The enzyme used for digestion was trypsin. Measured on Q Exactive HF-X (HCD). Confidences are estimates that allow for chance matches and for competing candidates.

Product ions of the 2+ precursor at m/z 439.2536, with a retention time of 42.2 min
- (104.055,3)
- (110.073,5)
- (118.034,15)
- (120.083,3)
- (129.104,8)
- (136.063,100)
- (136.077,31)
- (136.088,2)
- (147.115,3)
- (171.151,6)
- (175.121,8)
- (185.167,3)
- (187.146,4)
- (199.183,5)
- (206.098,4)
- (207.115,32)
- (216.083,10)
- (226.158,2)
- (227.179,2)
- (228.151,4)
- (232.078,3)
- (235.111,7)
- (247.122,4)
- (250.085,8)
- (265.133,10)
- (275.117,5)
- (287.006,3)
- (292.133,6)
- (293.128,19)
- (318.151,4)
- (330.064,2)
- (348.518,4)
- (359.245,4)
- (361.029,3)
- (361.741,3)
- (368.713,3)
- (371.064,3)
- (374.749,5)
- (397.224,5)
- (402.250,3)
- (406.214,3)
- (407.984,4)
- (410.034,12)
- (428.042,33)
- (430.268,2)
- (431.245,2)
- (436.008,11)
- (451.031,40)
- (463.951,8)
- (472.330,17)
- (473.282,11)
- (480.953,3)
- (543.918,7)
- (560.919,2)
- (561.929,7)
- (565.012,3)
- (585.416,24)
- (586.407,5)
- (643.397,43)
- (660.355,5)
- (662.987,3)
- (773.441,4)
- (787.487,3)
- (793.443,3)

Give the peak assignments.
| m/z | ion |
|---|---|
| 175.121 | y1+ |
| 402.250 | y3+ |
| 643.397 | y6+ |
| 235.111 | b2+ |
| 292.133 | b3+ |
| 207.115 | a2+ |
| 136.077 | immonium Y |

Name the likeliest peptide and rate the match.
AYGLANLR
Est. probability: 95%